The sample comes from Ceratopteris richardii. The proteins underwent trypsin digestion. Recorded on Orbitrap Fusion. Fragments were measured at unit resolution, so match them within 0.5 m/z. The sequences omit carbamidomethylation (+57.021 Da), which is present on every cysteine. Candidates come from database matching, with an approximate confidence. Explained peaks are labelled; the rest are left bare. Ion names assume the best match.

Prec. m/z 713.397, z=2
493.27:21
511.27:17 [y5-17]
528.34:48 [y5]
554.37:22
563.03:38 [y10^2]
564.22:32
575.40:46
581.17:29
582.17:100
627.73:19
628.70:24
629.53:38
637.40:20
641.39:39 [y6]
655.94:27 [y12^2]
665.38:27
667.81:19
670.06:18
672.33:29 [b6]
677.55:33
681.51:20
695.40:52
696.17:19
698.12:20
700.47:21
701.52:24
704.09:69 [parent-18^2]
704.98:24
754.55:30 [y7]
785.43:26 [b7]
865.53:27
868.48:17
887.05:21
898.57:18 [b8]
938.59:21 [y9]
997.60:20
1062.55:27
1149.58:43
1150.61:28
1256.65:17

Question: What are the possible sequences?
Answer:
#1 DADWALLIGAKPR, secure

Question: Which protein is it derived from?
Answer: malate dehydrogenase (NADP(+)) (KP509_19G013200, A0A8T2SM15), residues 191 to 203.

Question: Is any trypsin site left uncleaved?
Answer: No missed cleavages.

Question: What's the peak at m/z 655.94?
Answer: m/z: 655.94 | Ion: y12^2 | Description: the last 12 residues (ADWALLIGAKPR), charge 2+